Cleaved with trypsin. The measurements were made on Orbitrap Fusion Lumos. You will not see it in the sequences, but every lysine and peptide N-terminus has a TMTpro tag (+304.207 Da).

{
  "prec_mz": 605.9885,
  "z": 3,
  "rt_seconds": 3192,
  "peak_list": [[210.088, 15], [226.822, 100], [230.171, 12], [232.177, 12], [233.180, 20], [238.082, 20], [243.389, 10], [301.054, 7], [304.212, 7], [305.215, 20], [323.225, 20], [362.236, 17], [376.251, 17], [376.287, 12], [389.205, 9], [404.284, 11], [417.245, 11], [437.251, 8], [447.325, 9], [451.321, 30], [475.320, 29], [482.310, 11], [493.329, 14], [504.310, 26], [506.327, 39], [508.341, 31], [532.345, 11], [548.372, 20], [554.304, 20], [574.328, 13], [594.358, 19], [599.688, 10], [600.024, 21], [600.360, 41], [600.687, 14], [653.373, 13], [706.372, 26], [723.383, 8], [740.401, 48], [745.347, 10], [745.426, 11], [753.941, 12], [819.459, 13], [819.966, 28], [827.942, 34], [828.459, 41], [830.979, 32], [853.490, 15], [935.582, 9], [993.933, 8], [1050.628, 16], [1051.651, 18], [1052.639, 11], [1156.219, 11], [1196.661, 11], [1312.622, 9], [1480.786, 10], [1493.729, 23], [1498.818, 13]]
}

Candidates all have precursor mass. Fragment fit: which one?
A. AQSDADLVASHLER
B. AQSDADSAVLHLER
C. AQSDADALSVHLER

AQSDADALSVHLER, listed as C. Counting the matched b and y ions gives 5 for A, 5 for B and 8 for C.

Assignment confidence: 0.99
Interpreted peaks: 417.245: y3+, 554.304: y4+, 653.373: y5+, 740.401: y6+, 853.490: y7+, 376.251: b1+, 504.310: b2+, 706.372: b4+, 723.383: y6-NH3+, 305.215: whole tag